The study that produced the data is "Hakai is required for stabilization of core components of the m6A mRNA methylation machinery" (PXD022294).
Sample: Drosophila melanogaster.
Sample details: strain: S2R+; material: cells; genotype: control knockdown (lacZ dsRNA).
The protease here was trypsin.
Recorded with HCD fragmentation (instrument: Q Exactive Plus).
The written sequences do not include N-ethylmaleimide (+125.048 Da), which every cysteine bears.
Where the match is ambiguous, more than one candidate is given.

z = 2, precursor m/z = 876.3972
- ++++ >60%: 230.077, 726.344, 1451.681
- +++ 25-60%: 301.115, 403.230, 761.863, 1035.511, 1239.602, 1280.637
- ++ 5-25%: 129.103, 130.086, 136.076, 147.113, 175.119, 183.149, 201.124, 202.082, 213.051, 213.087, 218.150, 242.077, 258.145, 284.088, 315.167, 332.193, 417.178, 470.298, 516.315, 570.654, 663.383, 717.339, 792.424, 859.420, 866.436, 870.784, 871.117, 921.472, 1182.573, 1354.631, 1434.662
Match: NDAPN[Deamidated]GFNEEFIANAK - 99%
Modifications: deamidation on N5
Monoisotopic mass: 1750.7798 Da
Share of listed intensity explained: 82%
Bond coverage: 14 of 15
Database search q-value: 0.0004
Measured neutral mass: 1750.780 Da
Order not fixed by the main ion series: N1-D2
Peak annotations:
- 147.113: y1
- 218.150: y2
- 332.193: y3
- 403.230: y4
- 516.315: y5
- 663.383: y6
- 792.424: y7
- 921.472: y8
- 1035.511: y9
- 1182.573: y10
- 1239.602: y11
- 1354.631: y12
- 1451.681: y13
- 726.344: y13++
- 761.863: y14++
- 230.077: b2
- 301.115: b3
- 129.103: y1-H2O
- 130.086: y1-NH3
- 201.124: y2-NH3
- 315.167: y3-NH3
- 1434.662: y13-NH3
- 717.339: y13-H2O++
- 213.051: b2-NH3
- 284.088: b3-NH3
- 202.082: a2
- 213.087: internal PN[Deamidated]
- 417.178: internal PN[Deamidated]GF